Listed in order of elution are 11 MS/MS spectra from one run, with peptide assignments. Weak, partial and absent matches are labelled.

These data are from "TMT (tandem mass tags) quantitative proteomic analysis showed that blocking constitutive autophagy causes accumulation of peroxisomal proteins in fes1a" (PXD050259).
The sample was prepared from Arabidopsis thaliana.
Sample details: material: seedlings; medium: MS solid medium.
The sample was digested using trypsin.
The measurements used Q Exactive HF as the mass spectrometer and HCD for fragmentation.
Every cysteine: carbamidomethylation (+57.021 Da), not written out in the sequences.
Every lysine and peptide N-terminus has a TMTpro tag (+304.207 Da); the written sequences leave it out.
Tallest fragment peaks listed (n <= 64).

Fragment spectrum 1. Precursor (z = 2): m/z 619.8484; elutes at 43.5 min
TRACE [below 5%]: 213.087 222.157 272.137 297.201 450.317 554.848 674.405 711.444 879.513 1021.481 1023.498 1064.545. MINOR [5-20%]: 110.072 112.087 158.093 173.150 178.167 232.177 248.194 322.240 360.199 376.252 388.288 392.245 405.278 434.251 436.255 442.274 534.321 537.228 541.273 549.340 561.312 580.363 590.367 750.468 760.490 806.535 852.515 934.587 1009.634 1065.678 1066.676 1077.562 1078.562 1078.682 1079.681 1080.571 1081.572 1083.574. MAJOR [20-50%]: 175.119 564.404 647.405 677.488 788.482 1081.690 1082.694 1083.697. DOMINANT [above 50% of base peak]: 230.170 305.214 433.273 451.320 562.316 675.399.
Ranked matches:
- MIISEANR as its M+1 isotope, tentative, 40%
- another sequence or form, tentative, 60%
Interpreted peaks: 112.087 [R-17 immonium] | 158.093 [y1-17] | 175.119 [y1] | 272.137 [y2-17] | 305.214 [whole tag] | 360.199 [y3] | 436.255 [b1] | 549.340 [b2]

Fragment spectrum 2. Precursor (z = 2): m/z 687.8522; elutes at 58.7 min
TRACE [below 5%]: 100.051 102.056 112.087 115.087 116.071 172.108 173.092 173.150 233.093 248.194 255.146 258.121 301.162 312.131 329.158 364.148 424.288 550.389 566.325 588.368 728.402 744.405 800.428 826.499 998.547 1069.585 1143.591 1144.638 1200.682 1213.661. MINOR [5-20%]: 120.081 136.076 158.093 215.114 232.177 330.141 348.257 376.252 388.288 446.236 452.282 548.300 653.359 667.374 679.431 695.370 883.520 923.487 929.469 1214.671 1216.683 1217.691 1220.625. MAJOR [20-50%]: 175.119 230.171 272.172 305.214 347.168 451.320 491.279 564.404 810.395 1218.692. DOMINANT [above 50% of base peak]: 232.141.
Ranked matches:
- FNSFEVN(+0.98)GR, firm, 99%
Intensity explained: 38%
Interpreted peaks: 102.056 [E immonium] | 112.087 [R-17 immonium] | 120.081 [F immonium] | 158.093 [y1-17] | 175.119 [y1] | 215.114 [y2-17] | 232.141 [y2] | 305.214 [whole tag] | 329.158 [y3-18] | 330.141 [y3-17] | 347.168 [y3] | 364.148 [int. SFE] | 424.288 [a1] | 446.236 [y4] | 452.282 [b1] | 566.325 [b2] | 653.359 [b3] | 800.428 [b4] | 929.469 [b5]

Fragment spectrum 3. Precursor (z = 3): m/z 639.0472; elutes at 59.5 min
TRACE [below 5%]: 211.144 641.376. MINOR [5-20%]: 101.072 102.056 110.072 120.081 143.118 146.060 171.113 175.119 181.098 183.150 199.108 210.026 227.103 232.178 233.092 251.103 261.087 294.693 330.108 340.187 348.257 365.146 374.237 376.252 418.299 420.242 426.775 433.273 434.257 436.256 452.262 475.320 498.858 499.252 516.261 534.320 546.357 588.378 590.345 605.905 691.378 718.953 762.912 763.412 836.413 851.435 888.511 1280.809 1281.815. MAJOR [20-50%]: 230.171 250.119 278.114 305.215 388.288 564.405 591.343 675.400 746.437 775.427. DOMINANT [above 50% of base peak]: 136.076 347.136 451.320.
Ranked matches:
- AGLEAPLEQIHK as its M+1 isotope, good, 95%
Intensity explained: 29%
Interpreted peaks: 101.072 [Q immonium] | 102.056 [E immonium] | 110.072 [H immonium] | 294.693 [y2(2+)] | 305.215 [whole tag] | 340.187 [int. PLE] | 348.257 [a1] | 376.252 [b1] | 433.273 [b2] | 451.320 [y1] | 546.357 [b3] | 588.378 [y2] | 675.400 [b4] | 746.437 [b5]

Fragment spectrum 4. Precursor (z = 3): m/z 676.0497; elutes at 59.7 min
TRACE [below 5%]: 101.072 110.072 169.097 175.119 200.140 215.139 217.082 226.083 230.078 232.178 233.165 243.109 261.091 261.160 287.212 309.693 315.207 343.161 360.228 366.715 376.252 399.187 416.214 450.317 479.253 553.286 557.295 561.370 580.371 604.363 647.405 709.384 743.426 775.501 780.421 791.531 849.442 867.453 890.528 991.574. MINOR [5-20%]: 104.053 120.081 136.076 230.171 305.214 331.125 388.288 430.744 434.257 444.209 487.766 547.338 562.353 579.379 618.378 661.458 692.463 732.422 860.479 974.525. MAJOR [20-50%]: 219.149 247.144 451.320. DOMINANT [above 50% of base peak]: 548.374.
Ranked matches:
- ELANQNMEVLQK as its M+1 isotope, firm, 99%
Intensity explained: 32%
Interpreted peaks: 101.072 [Q immonium] | 104.053 [M immonium] | 305.214 [whole tag] | 434.257 [b1] | 451.320 [y1] | 547.338 [b2] | 561.370 [y2-18] | 562.353 [y2-17] | 579.379 [y2] | 618.378 [b3] | 692.463 [y3] | 732.422 [b4] | 791.531 [y4] | 860.479 [b5] | 974.525 [b6]

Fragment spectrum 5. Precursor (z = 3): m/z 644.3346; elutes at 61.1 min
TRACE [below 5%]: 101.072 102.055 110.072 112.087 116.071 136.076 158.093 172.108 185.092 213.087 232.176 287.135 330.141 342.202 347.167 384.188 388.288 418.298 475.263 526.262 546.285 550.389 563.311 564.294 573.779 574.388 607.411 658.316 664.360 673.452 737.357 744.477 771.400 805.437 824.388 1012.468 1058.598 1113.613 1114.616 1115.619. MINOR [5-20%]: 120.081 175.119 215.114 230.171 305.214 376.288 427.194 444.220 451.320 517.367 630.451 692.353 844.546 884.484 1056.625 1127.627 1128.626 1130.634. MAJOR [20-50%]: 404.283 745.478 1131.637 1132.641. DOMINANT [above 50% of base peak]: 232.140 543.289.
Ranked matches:
- DGSQLLSTSFDQTAR as its M+1 isotope, good, 90%
Intensity explained: 14%
Interpreted peaks: 101.072 [Q immonium] | 112.087 [R-17 immonium] | 120.081 [F immonium] | 158.093 [y1-17] | 175.119 [y1] | 287.135 [y5-17(2+)] | 305.214 [whole tag] | 475.263 [y4] | 546.285 [b3-18] | 564.294 [b3] | 664.360 [a4] | 692.353 [b4] | 737.357 [y6] | 805.437 [b5] | 824.388 [y7] | 1012.468 [y9]

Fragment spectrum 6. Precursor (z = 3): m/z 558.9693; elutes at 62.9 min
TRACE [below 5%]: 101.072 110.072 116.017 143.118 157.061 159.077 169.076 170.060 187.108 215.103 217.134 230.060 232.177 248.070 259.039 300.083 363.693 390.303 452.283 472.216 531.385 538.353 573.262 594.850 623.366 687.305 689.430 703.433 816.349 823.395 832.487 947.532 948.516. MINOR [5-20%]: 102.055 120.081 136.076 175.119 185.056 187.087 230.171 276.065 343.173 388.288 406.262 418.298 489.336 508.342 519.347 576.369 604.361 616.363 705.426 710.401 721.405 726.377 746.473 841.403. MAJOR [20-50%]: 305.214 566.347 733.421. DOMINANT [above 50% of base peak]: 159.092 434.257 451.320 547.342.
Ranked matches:
- ELWVDCDK as its M+2 isotope, firm, 99%
Intensity explained: 66%
Interpreted peaks: 102.055 [E immonium] | 159.092 [W immonium] | 187.108 [int. VD-28] | 215.103 [int. VD] | 248.070 [int. DC-28] | 276.065 [int. DC] | 305.214 [whole tag] | 363.693 [y3(2+)] | 406.262 [a1] | 434.257 [b1] | 451.320 [y1] | 519.347 [a2] | 547.342 [b2] | 566.347 [y2] | 705.426 [a3] | 726.377 [y3] | 733.421 [b3] | 823.395 [y4-18] | 832.487 [b4] | 841.403 [y4]

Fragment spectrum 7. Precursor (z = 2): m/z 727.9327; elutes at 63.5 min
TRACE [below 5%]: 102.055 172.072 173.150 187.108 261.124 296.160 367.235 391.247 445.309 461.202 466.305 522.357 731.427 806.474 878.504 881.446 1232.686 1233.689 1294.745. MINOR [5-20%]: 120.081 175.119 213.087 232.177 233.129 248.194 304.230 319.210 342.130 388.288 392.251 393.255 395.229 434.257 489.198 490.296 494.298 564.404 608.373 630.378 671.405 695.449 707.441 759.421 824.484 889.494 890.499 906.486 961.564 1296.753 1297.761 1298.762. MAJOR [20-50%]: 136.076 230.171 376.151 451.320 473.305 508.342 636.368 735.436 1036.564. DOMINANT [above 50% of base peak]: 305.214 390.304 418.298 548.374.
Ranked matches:
- LPDEFPK as its M+1 isotope, good, 95%
Intensity explained: 48%
Interpreted peaks: 102.055 [E immonium] | 120.081 [F immonium] | 305.214 [whole tag] | 342.130 [int. PDE] | 390.304 [a1] | 418.298 [b1] | 451.320 [y1] | 489.198 [int. PDEF] | 548.374 [y2] | 630.378 [b3] | 731.427 [a4] | 759.421 [b4] | 806.474 [y4-18] | 824.484 [y4] | 906.486 [b5] | 1036.564 [y6]

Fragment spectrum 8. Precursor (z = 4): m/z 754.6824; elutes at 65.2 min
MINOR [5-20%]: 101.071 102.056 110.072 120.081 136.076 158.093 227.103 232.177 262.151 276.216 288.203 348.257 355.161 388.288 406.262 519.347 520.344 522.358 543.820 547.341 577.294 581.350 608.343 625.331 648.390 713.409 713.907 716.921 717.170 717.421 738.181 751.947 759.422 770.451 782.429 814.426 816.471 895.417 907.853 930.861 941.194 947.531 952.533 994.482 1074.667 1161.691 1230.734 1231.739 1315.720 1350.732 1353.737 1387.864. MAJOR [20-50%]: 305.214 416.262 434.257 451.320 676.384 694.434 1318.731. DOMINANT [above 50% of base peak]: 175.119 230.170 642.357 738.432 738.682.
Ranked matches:
- EIEM(+15.99)QKEDLLSKPEQIR as its M+1 isotope, firm, 99%
Intensity explained: 59%
Interpreted peaks: 101.071 [Q immonium] | 102.056 [E immonium] | 158.093 [y1-17] | 175.119 [y1] | 288.203 [y2] | 305.214 [whole tag] | 355.161 [int. PEQ] | 406.262 [a1] | 416.262 [y3] | 434.257 [b1] | 519.347 [a2] | 547.341 [b2] | 581.350 [y7(2+)] | 625.331 [y5-17] | 642.357 [y5] | 648.390 [a3] | 676.384 [b3] | 694.434 [y9(2+)] | 738.432 [prec-64(4+)] | 738.682 [prec-64(4+) isotope] | 751.947 [y10(2+)] | 759.422 [b4-64] | 814.426 [b8(2+)] | 816.471 [y11(2+)] | 947.531 [b16(3+)] | 1074.667 [y6] | 1161.691 [y7] | 1387.864 [y9]

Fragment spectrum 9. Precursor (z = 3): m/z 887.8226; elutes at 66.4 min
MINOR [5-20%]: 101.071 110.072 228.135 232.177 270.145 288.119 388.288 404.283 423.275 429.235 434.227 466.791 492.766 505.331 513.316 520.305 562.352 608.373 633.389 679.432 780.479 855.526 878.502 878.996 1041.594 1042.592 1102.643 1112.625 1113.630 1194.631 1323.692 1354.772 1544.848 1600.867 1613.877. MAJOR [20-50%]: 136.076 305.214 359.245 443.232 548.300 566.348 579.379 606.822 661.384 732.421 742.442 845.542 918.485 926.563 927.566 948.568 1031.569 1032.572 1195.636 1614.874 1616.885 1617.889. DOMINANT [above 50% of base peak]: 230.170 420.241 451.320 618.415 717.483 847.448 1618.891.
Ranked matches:
- VTIVQSSTVYN(+0.98)DTPATIDK, fair, 65%
- VTIVQSSTVYNDTPATIDK as its M+1 isotope, speculative, 20%
Interpreted peaks for the leading candidate: 101.071 [Q immonium] | 136.076 [Y immonium] | 270.145 [int. TPA] | 305.214 [whole tag] | 404.283 [b1] | 451.320 [y1] | 505.331 [b2] | 566.348 [y2] | 618.415 [b3] | 679.432 [y3] | 717.483 [b4] | 780.479 [y4] | 845.542 [b5] | 948.568 [y6] | 1102.643 [b8-18]

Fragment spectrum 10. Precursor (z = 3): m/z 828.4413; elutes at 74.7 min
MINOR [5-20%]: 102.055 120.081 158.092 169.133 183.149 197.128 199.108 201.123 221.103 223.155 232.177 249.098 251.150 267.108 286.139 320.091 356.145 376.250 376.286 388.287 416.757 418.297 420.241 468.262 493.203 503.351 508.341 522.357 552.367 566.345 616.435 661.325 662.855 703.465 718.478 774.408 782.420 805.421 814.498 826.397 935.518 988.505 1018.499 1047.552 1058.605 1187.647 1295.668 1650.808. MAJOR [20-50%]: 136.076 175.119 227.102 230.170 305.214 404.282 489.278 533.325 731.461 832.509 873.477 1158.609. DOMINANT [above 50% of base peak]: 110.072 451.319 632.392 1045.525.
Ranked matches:
- VEVVTPEEHLGDVIGDLNSR as its M+1 isotope, firm, 99%
Intensity explained: 69%
Interpreted peaks: 102.055 [E immonium] | 110.072 [H immonium] | 158.092 [y1-17] | 175.119 [y1] | 199.108 [int. TP] | 201.123 [int. VT] | 223.155 [int. HL-28] | 227.102 [int. PE] | 249.098 [int. EH-18] | 251.150 [int. HL] | 267.108 [int. EH] | 286.139 [int. LGD] | 305.214 [whole tag] | 356.145 [int. PEE] | 376.286 [a1] | 404.282 [b1] | 489.278 [y4] | 493.203 [int. PEEH] | 533.325 [b2] | 632.392 [b3] | 661.325 [y6] | 662.855 [b9(2+)] | 703.465 [a4] | 731.461 [b4] | 774.408 [y7] | 805.421 [b12(2+)] | 814.498 [b5-18] | 832.509 [b5] | 873.477 [y8] | 988.505 [y9] | 1045.525 [y10] | 1058.605 [b7] | 1158.609 [y11] | 1187.647 [b8] | 1295.668 [y12] | 1650.808 [y15]

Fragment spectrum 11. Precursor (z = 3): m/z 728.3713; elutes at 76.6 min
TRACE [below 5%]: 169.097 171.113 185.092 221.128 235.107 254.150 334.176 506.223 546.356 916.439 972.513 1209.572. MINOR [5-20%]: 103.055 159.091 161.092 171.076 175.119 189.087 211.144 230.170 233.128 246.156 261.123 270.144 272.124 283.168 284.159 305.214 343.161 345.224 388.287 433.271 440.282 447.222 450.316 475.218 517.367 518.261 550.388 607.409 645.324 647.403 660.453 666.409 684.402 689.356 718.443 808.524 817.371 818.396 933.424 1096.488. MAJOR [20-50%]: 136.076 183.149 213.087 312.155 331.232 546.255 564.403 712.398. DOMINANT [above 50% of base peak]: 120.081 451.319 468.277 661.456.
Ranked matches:
- YPFPYLYDESQEVAR as its M+2 isotope, firm, 99%
Intensity explained: 36%
Interpreted peaks: 120.081 [F immonium] | 136.076 [Y immonium] | 175.119 [y1] | 246.156 [y2] | 305.214 [whole tag] | 345.224 [y3] | 440.282 [a1] | 468.277 [b1] | 684.402 [a3] | 689.356 [y6] | 712.398 [b3] | 818.396 [y7] | 933.424 [y8] | 972.513 [b5] | 1096.488 [y9] | 1209.572 [y10]